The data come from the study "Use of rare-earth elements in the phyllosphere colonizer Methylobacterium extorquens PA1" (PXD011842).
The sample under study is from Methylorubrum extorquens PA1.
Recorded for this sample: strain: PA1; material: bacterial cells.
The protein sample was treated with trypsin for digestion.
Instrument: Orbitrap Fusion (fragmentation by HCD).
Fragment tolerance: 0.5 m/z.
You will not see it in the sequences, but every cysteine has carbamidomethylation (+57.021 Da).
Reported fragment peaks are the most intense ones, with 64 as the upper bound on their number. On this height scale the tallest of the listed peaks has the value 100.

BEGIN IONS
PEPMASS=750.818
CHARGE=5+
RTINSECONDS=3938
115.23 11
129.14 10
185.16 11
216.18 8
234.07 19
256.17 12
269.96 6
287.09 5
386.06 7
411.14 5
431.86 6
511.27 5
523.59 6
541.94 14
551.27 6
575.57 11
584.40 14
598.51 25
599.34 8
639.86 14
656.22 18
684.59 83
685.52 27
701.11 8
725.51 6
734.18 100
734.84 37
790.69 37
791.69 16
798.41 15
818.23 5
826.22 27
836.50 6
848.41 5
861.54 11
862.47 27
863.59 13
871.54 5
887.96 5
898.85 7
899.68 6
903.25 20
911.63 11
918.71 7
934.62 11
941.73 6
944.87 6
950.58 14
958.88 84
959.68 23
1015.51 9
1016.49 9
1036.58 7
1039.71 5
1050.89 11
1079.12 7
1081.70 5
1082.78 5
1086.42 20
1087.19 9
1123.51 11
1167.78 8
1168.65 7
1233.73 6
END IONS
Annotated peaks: 234.07 = y2+, 871.54 = y8+, 1081.70 = y10+, 598.51 = y11++, 684.59 = y13++, 734.18 = y14++, 790.69 = y15++, 826.22 = y16++, 861.54 = y17++, 1123.51 = y22++, 1079.12 = y31+++, 287.09 = b4+, 798.41 = b9+, 911.63 = b10+, 1039.71 = b11+, 1167.78 = b12+, 584.40 = b12++, 958.88 = b19++, 1015.51 = b20++, 1050.89 = b21++, 1086.42 = b22++, 129.14 = y1-H2O+, 216.18 = y2-H2O+, 115.23 = a2+, 1168.65 = b12+ isotope
Sequence: AASGTKPNALQQPLKPSPELAAIVGDNPLPRGEVVSK (firm)
Modifications: none
Elemental formula: C165H277N47O52
Explained intensity: 57%
Cleavages seen: 17 of 36
Protein match: DM2 domain-containing protein (BK022_22630, A0A1S1P1F2)
Position in protein: 25-61
Organism: Methylorubrum extorquens
Neutral mass: 3749.054 Da